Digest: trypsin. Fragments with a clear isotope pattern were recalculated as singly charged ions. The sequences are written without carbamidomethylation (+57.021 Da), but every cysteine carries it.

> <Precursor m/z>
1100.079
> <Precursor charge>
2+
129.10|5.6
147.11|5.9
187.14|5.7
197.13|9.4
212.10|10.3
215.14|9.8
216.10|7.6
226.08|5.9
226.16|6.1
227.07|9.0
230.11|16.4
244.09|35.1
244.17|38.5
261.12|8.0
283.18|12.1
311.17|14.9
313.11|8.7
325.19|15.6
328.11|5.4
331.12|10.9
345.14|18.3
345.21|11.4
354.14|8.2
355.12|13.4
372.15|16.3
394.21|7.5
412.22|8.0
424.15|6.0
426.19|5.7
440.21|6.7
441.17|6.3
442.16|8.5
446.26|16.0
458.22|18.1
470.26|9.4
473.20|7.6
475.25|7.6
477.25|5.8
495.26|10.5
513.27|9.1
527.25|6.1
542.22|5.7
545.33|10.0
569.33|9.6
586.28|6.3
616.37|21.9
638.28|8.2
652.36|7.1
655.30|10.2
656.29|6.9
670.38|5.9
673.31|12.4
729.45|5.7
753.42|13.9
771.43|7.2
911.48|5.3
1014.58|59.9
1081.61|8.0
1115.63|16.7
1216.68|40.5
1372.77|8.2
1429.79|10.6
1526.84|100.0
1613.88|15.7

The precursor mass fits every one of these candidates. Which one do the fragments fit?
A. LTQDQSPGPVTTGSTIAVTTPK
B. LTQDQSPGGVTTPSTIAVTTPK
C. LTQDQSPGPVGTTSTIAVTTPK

B = LTQDQSPGGVTTPSTIAVTTPK. b and y ions matched: 15 for A, 18 for B and 15 for C.

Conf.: 99%
Assignments: 129.10 -> y1-H2O | 147.11 -> y1 | 187.14 -> a2 | 197.13 -> b2-H2O | 212.10 -> int(PGG) | 215.14 -> b2 | 216.10 -> int(QS) | 226.16 -> y2-H2O | 230.11 -> int(TQ) | 244.09 -> int(QD) | 244.17 -> y2 | 311.17 -> int(PGGV) | 313.11 -> int(DQS-H2O) | 325.19 -> b3-H2O | 331.12 -> int(DQS) | 345.14 -> int(TQD) | 345.21 -> y3 | 372.15 -> int(QDQ) | 412.22 -> int(PGGVT) | 440.21 -> b4-H2O | 446.26 -> y4 | 458.22 -> b4 | 470.26 -> int(PSTIA) | 473.20 -> int(TQDQ) | 513.27 -> int(PGGVTT) | 545.33 -> y5 | 569.33 -> int(PSTIAV) | 586.28 -> b5 | 616.37 -> y6 | 655.30 -> b6-H2O | 656.29 -> b6-NH3 | 673.31 -> b6 | 729.45 -> y7 | 1014.58 -> y10 | 1115.63 -> y11 | 1216.68 -> y12 | 1372.77 -> y14 | 1429.79 -> y15 | 1526.84 -> y16 | 1613.88 -> y17